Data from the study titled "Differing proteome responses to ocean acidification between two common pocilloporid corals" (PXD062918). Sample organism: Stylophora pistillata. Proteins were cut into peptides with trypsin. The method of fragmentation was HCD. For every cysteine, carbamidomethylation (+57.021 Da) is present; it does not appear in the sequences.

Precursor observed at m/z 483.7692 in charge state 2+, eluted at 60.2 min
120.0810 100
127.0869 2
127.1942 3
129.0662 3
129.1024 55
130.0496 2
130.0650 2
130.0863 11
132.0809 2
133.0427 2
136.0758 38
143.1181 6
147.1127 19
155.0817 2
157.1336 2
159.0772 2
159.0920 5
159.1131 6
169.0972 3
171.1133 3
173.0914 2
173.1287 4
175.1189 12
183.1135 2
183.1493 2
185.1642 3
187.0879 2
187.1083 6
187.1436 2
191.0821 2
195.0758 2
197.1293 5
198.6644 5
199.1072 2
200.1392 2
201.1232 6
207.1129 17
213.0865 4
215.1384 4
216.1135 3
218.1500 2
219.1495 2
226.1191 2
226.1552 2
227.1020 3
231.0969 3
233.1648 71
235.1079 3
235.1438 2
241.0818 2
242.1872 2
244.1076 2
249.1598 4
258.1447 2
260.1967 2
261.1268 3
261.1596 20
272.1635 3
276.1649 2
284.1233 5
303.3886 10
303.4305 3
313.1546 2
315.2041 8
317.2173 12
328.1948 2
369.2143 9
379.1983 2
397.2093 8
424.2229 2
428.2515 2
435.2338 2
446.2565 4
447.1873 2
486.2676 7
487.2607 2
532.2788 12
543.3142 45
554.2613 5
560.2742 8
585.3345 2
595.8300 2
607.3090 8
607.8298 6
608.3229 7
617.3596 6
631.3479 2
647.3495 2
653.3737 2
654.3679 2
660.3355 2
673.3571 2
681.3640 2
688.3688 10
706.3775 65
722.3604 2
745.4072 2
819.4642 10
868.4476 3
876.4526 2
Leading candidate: FLYPEGIK, 99%
Mods: none
Monoisotopic mass: 965.5222 Da
Explained intensity: 65%
Bond coverage: 7 of 7
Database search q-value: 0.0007
Labelled peaks: 120.0810 immonium F, 129.1024 y1-H2O+, 130.0863 y1-NH3+, 136.0758 immonium Y, 143.1181 internal GI-CO, 147.1127 y1+, 171.1133 internal GI, 199.1072 internal PE-CO, 227.1020 internal PE, 233.1648 a2+, 242.1872 y2-H2O+, 260.1967 y2+, 261.1596 b2+, 272.1635 y5++, 284.1233 internal PEG, 317.2173 y3+, 397.2093 internal PEGI, 424.2229 b3+, 428.2515 y4-H2O+, 446.2565 y4+, 447.1873 internal YPEG, 543.3142 y5+, 688.3688 y6-H2O+, 706.3775 y6+, 819.4642 y7+